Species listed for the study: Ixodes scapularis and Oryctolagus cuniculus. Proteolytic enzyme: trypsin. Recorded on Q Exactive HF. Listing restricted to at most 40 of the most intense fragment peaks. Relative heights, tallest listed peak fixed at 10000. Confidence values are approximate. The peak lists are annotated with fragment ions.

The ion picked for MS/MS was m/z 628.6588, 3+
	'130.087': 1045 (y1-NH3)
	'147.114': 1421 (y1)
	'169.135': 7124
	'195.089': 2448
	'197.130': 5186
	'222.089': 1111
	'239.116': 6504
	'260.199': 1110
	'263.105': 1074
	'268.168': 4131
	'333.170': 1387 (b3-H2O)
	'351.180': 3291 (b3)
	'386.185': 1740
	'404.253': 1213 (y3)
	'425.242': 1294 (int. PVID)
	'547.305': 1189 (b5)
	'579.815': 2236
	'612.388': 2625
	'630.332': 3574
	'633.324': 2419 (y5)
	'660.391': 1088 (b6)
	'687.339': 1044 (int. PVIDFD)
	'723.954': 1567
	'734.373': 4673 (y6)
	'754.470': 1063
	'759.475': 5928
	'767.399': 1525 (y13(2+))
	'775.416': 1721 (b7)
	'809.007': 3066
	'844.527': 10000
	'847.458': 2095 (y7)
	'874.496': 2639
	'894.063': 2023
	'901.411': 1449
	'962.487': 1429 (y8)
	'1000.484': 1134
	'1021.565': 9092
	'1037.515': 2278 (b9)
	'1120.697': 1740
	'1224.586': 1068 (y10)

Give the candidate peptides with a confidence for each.
- VNHPVIDFDLTNDKEK 99%

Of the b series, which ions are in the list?
b3, b5, b6, b7 and b9.

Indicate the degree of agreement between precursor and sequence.
The error is +6.4 ppm relative to the theoretical m/z of 628.6548.

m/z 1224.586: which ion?
The annotation at m/z 1224.586 is y10, which stands for the last 10 residues (DFDLTNDKEK), charge 1+.